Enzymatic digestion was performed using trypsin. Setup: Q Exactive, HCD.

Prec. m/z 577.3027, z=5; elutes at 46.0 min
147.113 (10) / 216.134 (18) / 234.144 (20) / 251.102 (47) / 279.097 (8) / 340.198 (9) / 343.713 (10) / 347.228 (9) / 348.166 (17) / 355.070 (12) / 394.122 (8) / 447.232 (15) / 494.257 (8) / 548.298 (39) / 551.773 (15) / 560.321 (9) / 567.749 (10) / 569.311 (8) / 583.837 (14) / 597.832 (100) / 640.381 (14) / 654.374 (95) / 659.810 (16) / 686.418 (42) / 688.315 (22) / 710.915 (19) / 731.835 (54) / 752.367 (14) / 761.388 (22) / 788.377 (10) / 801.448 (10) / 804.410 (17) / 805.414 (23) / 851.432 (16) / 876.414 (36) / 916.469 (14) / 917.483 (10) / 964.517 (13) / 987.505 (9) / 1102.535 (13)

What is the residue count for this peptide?
Residues: 27.

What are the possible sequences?
SKKPARPNSEVLLSGSEDADDPNKLSK (prob. 99%)

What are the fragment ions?
- 597.832: b11^2+
- 654.374: b12^2+
- 731.835: y14^2+
- 686.418: y6
- 548.298: b10^2+
- 688.315: y13^2+
- 234.144: y2
- 710.915: b13^2+
- 216.134: b2
- 659.810: y12^2+
- 551.773: y10^2+
- 916.469: y8
- 1102.535: y10
- 801.448: y7
- 788.377: y15^2+
- 343.713: y6^2+
- 147.113: y1
- 347.228: y3
- 340.198: internal PNK
- 987.505: y9
- 494.257: y9^2+

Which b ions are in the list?
b2, b10, b11, b12 and b13.

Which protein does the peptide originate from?
Eukaryotic translation initiation factor 5B (Eif5b, B2GUV7), residues 124 to 150 (shared; other genes: 1).

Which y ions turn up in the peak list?
y1, y2, y3, y6, y7, y8, y9, y10, y12, y13, y14 and y15.